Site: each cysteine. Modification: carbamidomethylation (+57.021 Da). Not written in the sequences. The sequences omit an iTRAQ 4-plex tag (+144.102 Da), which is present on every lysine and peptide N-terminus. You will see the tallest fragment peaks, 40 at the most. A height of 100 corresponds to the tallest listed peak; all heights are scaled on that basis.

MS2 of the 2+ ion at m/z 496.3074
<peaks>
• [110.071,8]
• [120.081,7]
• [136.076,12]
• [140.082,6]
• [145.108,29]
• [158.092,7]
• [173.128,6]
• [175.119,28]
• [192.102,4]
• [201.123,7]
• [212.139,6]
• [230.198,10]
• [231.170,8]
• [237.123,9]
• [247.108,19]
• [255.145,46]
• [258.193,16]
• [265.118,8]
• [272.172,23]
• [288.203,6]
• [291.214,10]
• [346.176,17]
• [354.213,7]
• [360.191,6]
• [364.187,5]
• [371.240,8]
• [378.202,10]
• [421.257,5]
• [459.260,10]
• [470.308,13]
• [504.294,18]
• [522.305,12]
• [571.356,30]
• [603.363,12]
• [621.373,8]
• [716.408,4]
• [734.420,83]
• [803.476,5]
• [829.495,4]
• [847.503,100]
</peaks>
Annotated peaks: y1+ (175.12); y2+ (272.17); y3+ (371.24); y4+ (470.31); y5+ (571.36); y6+ (734.42); b1+ (258.19); b2+ (421.26); b3+ (522.31); b4+ (621.37); y1-NH3+ (158.09); y2-NH3+ (255.15); y3-NH3+ (354.21); y6-H2O+ (716.41); b3-H2O+ (504.29); b4-H2O+ (603.36); a1+ (230.20); internal TV-CO (173.13); internal TV (201.12); internal YT-CO (237.12); internal YT-H2O (247.11); internal YT (265.12); internal YTV-H2O (346.18); internal YTV (364.19); immonium Y (136.08); cleaved tag (145.11)
Putative peptide: LYTVVPR 99%
Mods: only the fixed ones; Elemental formula: C44[13C]3H78N11[15N]O11; Monoisotopic mass: 990.5984 Da; Mass error: +1.9 ppm; Intensity explained: 70%; Bond coverage: 6 of 6; Protein: Isoleucine--tRNA ligase, cytoplasmic (Iars1, Q8BU30); Protein positions: 716-722; Taxon: Mus musculus; Precursor neutral mass: 990.600 Da; Stretches of unproven order: none

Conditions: Sample origin: Mus musculus. Pooled sperm proteins reduced with DTT, alkylated with iodoacetamide, trypsin digested overnight, iTRAQ labelled; analysed on a Q Exactive. Experimental condition: material: sperm; itraq mix: Cmtm4 knockout and wild type. Peptides were generated by digestion with trypsin. These spectra were measured on Q Exactive.